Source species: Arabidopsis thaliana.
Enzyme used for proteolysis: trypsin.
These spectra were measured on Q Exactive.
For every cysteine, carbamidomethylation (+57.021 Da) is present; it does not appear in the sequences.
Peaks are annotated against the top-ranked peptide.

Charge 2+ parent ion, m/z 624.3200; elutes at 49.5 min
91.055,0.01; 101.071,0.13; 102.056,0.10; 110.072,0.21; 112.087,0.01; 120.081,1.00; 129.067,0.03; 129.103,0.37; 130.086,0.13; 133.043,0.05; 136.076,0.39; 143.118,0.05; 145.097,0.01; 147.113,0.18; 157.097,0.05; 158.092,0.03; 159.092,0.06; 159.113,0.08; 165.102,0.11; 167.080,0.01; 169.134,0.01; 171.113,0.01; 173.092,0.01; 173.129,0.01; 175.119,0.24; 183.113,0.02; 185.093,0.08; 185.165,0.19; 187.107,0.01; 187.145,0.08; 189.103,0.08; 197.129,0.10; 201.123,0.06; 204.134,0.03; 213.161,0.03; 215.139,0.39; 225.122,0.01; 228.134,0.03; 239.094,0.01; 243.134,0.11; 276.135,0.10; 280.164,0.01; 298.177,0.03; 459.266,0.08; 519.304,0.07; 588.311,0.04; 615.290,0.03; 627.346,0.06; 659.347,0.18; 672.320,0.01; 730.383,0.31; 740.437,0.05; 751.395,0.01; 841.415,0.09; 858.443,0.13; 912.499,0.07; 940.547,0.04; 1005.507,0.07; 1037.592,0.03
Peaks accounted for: {"175.119": "y1+ +R", "459.266": "y4+ +NGL", "588.311": "y5+ +E", "659.347": "y6+ +A", "730.383": "y7+ +A", "858.443": "y8+ +Q", "1005.507": "y9+ +F", "243.134": "b2+ +EL", "158.092": "y1-NH3+", "841.415": "y8-NH3+", "225.122": "b2-H2O+", "102.056": "a1+", "215.139": "a2+", "143.118": "int. GL-CO", "171.113": "int. GL", "276.135": "int. FQ", "101.071": "imm. Q", "112.087": "imm. R-NH3", "120.081": "imm. F"}
Call: ELFQAAENGLR 99%
Monoisotopic mass: 1246.6306 Da
Error: -4.1 ppm
Matched intensity: 52%
Bonds covered: 7 of 10
Observed mass: 1246.625 Da
Residues whose order the peaks leave open: E1-L2, N8-L10